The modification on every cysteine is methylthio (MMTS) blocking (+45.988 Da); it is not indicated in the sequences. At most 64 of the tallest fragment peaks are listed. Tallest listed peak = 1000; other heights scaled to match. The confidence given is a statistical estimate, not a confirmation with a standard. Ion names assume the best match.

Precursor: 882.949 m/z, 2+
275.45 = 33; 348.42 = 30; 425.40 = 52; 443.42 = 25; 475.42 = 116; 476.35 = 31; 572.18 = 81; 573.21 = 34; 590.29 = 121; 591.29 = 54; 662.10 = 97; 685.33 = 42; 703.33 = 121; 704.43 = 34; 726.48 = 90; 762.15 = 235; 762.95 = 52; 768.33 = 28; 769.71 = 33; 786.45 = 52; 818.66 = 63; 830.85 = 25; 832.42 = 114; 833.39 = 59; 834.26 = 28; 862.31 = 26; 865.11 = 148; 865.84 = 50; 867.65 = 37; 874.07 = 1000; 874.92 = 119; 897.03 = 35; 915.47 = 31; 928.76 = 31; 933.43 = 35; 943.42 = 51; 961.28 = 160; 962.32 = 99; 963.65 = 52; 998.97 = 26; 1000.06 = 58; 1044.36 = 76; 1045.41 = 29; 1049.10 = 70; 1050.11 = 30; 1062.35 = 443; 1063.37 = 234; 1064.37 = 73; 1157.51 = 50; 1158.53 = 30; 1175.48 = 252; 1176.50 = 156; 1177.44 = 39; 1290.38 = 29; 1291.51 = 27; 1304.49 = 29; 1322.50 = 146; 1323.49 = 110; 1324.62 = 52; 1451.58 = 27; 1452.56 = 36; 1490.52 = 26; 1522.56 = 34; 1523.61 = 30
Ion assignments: 475.42 [y4]; 832.42 [y7]; 961.28 [y8]; 1322.50 [y11]; 662.10 [y11(2+)]; 1451.58 [y12]; 726.48 [y12(2+)]; 1522.56 [y13]; 762.15 [y13(2+)]; 933.43 [b8]; 1290.38 [b11]; 1490.52 [b13]; 943.42 [y8-H2O]; 1304.49 [y11-H2O]; 786.45 [b7-H2O]; 915.47 [b8-H2O]; 572.18 [b5-H2O or y5-H2O]; 590.29 [y5 or b5]; 703.33 [y6 or b6]; 1062.35 [y9 or b9]; 1175.48 [y10 or b10]; 874.07 [parent-H2O(2+)]; 476.35 [y4 M+1]; 833.39 [y7 M+1]; 962.32 [y8 M+1]; 1291.51 [b11 M+1]; 1323.49 [y11 M+1]; 1523.61 [y13 M+1]
Potential peptides:
1. ELAEFLTEEIDAEKK (almost certain, 99%)
Modifications: none | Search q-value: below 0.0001

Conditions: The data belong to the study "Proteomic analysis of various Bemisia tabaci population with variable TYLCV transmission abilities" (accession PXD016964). Taxon: Bemisia tabaci. Recorded for this sample: material: whole adult insects; medium: cotton seedlings. Proteins were proteolysed with trypsin. MS used: LTQ Orbitrap Velos. Expect fragment mass errors of up to 0.5 m/z.